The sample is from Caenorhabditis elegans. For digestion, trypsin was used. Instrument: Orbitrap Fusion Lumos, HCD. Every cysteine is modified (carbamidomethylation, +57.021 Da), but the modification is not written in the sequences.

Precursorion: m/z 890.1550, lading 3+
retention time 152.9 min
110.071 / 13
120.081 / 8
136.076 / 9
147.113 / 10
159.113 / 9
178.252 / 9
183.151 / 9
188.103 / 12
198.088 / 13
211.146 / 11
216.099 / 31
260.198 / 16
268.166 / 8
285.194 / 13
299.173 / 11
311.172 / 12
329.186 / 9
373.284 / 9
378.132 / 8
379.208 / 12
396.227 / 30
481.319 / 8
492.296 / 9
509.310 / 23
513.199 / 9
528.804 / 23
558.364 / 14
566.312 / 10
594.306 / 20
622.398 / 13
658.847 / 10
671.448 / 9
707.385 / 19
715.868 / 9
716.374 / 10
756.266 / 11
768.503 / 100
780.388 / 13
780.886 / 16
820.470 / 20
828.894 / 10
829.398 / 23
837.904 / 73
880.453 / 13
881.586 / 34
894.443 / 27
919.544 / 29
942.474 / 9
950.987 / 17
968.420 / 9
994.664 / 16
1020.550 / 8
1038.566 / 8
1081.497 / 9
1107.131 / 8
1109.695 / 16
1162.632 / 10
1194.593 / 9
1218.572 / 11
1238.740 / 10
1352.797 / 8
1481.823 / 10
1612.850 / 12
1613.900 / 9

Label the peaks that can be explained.
y1 at 147.11 | y2 at 260.20 | y3 at 373.28 | y5 at 558.36 | y6 at 671.45 | y7 at 768.50 | y8 at 881.59 | y9 at 994.66 | y10 at 1109.70 | y11 at 1238.74 | y12 at 1352.80 | y13 at 1481.82 | b2 at 216.10 | b3 at 329.19 | b5 at 594.31 | b6 at 707.39 | b7 at 820.47 | b8 at 919.54 | b9^2+ at 528.80 | b11^2+ at 658.85 | b12^2+ at 715.87 | b13^2+ at 780.39 | b14^2+ at 837.90 | b15^2+ at 894.44 | b16^2+ at 950.99 | b2-18 at 198.09 | b3-18 at 311.17 | b14-18^2+ at 828.89 | b14-17^2+ at 829.40 | b16-17^2+ at 942.47 | a2 at 188.10 | a5 at 566.31 | internal LP-28 at 183.15 | internal LP at 211.15 | internal PLG at 268.17 | internal LGQ at 299.17 | internal IQH at 379.21 | internal PLGQ at 396.23 | internal IQHI at 492.30 | internal PLGQI at 509.31 | internal PLGQIL at 622.40 | immonium H at 110.07 | b12^2+ 13C at 716.37 | b13^2+ 13C at 780.89

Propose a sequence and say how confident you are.
NTIQHILVHMENEDILPLGQILK 99%

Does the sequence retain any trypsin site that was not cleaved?
The peptide contains none.

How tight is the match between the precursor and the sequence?
The theoretical m/z is 890.1545, which gives an error of +0.5 ppm.